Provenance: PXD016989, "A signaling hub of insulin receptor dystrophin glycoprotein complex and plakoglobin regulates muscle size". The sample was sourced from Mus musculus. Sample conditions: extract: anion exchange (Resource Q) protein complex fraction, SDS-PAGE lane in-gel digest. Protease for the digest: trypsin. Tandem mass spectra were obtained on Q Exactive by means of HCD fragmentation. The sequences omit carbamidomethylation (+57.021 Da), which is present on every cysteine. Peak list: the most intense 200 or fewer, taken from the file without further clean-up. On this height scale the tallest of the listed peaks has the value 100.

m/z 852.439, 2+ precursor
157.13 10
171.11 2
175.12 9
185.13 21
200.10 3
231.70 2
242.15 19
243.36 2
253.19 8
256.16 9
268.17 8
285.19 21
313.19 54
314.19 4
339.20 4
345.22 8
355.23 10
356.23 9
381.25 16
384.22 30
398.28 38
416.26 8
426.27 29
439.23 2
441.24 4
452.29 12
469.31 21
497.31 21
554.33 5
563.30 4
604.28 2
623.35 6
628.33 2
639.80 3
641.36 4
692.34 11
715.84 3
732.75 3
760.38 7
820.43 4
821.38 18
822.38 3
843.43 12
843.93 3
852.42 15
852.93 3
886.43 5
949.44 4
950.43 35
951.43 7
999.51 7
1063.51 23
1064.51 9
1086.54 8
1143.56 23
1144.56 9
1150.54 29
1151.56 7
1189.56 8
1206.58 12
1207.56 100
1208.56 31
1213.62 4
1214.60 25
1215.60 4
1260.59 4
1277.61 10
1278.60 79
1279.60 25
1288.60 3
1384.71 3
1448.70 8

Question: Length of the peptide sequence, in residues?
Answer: Number of residues: 17.

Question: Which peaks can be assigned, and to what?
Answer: y1 at 175.12; y3 at 345.22; y4 at 416.26; y5 at 563.30; y6 at 692.34; y7 at 821.38; y8 at 950.43; y9 at 1063.51; y10 at 1150.54; y11 at 1207.56; y11^2 at 604.28; y12 at 1278.60; y12^2 at 639.80; y14 at 1448.70; y15^2 at 760.38; b2 at 185.13; b3 at 256.16; b4 at 313.19; b5 at 426.27; b6 at 497.31; b7 at 554.33; b8 at 641.36; b13 at 1288.60; y8-CH4SO at 886.43; y9-CH4SO at 999.51; y10-CH4SO at 1086.54; y11-CH4SO at 1143.56; y11-H2O at 1189.56; y12-CH4SO at 1214.60; y12-H2O at 1260.59; y14-CH4SO at 1384.71; y14-H2O^2 at 715.84; b8-H2O at 623.35; a2 at 157.13; a4 at 285.19; a5 at 398.28; a6 at 469.31; p-H2O^2 at 843.43; internal-GL at 171.11; internal-AAG at 200.10; internal-AGL at 242.15; b4+i at 314.19; y7+i at 822.38; p-H2O^2+i at 843.93; y8+i at 951.43; y9+i at 1064.51; y11-CH4SO+i at 1144.56; y11+i at 1208.56; y12-CH4SO+i at 1215.60; y12+i at 1279.60

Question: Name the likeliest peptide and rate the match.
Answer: LAAGLAGSLEEQ[Deamidated]M[Oxidation]AGLR
Est. probability: 99%
Not ruled out: nothing close

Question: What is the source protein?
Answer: Alpha-actinin-3 (Actn3, O88990), residues 669 to 685.

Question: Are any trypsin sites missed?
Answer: The peptide contains none.

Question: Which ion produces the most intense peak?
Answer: That's y11 at m/z 1207.56, in other words the last 11 residues (GSLEEQMAGLR), charge 1+.